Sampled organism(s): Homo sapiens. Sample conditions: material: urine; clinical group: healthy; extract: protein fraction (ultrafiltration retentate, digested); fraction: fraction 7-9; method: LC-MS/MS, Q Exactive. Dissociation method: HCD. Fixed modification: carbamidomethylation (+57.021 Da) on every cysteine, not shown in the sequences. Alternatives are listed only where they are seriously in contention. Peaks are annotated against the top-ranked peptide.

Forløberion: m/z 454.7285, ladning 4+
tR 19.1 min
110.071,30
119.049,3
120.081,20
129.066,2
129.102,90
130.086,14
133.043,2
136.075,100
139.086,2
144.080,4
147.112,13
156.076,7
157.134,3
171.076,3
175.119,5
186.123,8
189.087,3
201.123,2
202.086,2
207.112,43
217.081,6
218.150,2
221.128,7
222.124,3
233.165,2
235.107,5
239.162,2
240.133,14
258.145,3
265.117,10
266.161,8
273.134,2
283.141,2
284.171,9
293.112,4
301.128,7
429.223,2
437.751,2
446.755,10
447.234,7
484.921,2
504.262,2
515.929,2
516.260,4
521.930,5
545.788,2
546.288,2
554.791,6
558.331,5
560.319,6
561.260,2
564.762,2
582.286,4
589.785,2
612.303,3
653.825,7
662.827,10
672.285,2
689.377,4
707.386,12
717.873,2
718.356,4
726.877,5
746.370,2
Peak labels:
y1	147.11
y2	284.17
y3	447.23
y4	560.32
y5	707.39
y7^2	446.76
y8^2	504.26
y9^2	554.79
y10^2	612.30
y11^2	662.83
y12^2	726.88
y12^3	484.92
y14^3	582.29
b2	235.11
y1-H2O	129.10
y1-NH3	130.09
y2-H2O	266.16
y3-H2O	429.22
y9-H2O^2	545.79
y11-H2O^2	653.83
y12-H2O^2	717.87
y12-NH3^2	718.36
a2	207.11
internal GK	186.12
internal TD-CO	189.09
internal TD	217.08
internal EK-H2O	240.13
internal EK	258.15
internal YE-CO	265.12
internal YH-CO	273.13
internal YE	293.11
internal YH	301.13
Imm-H	110.07
Imm-F	120.08
Imm-Y	136.08
y9-H2O^2 isotope	546.29
Match: AYEKTDTDGKFLYHK
Match probability: 99%
Other candidates: none found
PTMs: none
Precursor error: +0.5 ppm
Protein match: Protein AMBP (AMBP, P02760)
Location: 97-111